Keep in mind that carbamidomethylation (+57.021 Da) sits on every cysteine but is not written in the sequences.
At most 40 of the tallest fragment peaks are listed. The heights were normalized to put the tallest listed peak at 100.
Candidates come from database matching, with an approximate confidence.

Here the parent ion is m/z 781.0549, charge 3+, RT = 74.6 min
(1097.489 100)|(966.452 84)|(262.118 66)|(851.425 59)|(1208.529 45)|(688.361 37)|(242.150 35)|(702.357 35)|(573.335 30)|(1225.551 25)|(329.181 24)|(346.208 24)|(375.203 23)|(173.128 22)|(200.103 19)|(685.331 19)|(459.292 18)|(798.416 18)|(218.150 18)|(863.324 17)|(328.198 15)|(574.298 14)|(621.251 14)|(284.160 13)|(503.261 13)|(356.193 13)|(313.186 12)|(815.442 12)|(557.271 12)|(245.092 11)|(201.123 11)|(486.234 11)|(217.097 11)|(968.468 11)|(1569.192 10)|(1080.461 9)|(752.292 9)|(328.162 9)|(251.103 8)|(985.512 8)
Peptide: FNLQAQLTSLQMDYDNLQAK
Certainty: very strong, 99%
Could also be: none found
PTMs: none
Formula: C102H161N27O34S
Explained intensity: 88%
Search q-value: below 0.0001
Marked peaks: 1097.489 y9, 966.452 y8, 262.118 b2, 851.425 y7, 1208.529 y10-NH3, 688.361 y6, 242.150 internal LQ, 702.357 b6, 573.335 y5, 1225.551 y10, 329.181 y3-NH3, 346.208 y3, 375.203 b3, 200.103 internal QA, 685.331 b6-NH3, 459.292 y4, 798.416 b7-NH3, 218.150 y2, 328.198 y3-H2O, 574.298 b5, 503.261 b4, 356.193 internal NLQ, 313.186 internal LQA, 815.442 b7, 557.271 b5-NH3, 245.092 b2-NH3, 201.123 y2-NH3, 486.234 b4-NH3, 1080.461 y9-NH3, 328.162 internal QAQ, 985.512 b9-H2O

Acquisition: organism=Schistosoma mansoni. Sample conditions: material: esophageal fragment; time: adult, 45 days after mouse infection. Peptides were generated by digestion with trypsin.